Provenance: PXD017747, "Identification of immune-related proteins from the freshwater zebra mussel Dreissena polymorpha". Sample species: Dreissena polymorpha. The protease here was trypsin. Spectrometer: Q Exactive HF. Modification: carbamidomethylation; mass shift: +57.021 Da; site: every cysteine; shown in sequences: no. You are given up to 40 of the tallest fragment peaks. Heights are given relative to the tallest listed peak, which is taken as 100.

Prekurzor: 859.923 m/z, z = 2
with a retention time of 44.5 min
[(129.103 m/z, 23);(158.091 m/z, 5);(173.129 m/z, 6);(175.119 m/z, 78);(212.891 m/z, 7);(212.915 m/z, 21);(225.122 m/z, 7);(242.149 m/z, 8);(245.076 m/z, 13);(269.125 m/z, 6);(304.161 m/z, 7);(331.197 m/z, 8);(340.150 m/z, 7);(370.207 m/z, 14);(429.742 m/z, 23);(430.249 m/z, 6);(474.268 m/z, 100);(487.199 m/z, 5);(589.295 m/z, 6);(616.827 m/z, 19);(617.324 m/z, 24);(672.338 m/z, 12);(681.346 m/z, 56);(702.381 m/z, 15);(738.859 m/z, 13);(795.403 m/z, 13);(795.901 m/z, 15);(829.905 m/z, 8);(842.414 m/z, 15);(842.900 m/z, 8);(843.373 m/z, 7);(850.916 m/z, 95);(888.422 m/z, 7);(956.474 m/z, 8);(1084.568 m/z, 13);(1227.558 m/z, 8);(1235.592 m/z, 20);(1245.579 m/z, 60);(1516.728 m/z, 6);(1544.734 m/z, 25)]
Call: ELDEMKDRLDAVER (99%)
Mods: none | Monoisotopic mass: 1717.8305 Da | Explained intensity: 80% | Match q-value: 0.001 | From protein: Myosin motor domain-containing protein (DPMN_026642, A0A9D4RDQ0) | Residues: 1384-1397 | Residues the ladder does not order: M5-D7, A11-V12
Assignments: [(474.268, "y4"), (850.916, "prec-H2O++"), (175.119, "y1"), (1245.579, "b10"), (681.346, "y11++"), (1544.734, "b13"), (617.324, "y10++ 13C"), (429.742, "y7++"), (616.827, "y10++"), (795.901, "y13++ 13C"), (702.381, "y6"), (245.076, "internal DE"), (738.859, "y12++"), (1084.568, "y9-NH3"), (795.403, "y13++"), (672.338, "y11-H2O++"), (1227.558, "b10-H2O"), (956.474, "y8-NH3"), (304.161, "y2"), (340.150, "b3-H2O"), (225.122, "b2-H2O"), (1516.728, "a13"), (589.295, "y5"), (487.199, "b4"), (158.091, "y1-NH3")]